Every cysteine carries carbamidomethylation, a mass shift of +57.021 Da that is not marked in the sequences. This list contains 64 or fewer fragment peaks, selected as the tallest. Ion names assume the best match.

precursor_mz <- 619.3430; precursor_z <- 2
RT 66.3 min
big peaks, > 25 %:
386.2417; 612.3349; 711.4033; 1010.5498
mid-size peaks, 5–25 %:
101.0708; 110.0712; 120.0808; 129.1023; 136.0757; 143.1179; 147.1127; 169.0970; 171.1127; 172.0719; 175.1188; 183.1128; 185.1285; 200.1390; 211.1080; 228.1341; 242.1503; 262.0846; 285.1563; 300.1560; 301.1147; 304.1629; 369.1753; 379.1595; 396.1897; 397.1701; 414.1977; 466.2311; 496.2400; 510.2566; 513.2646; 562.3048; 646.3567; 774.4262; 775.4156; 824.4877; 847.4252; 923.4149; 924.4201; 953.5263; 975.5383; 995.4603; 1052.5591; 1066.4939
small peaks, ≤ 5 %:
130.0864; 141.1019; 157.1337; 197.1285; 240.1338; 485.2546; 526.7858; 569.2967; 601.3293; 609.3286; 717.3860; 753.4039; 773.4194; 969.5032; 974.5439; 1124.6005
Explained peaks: 147.1127: y1 | 386.2417: y4 | 612.3349: y6 | 711.4033: y7 | 824.4877: y8 | 953.5263: y9 | 1010.5498: y10 | 1124.6005: y11 | 228.1341: b2 | 285.1563: b3 | 414.1977: b4 | 129.1023: y1-H2O | 130.0864: y1-NH3 | 211.1080: b2-NH3 | 396.1897: b4-H2O | 397.1701: b4-NH3 | 510.2566: b5-NH3 | 609.3286: b6-NH3 | 200.1390: a2 | 141.1019: PA-CO internal | 169.0970: PA internal | 172.0719: NG internal | 197.1285: VP internal | 240.1338: PAA internal | 300.1560: GEL internal | 301.1147: NGE internal | 369.1753: EPAA internal | 466.2311: PEPAA internal
Suggested sequence: LNGELVPEPAAK (99%)
Modified residues: none
Calculated monoisotopic mass: 1236.6714 Da
Precursor error: +0.0 ppm
Precursor neutral mass: 1236.671 Da
Residues whose order the peaks leave open: P7-E8, P9-A11

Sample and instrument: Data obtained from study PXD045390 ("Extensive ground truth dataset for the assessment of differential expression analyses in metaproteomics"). For digestion, trypsin was used. MS instrument: Orbitrap Exploris 480 | fragmentation: HCD.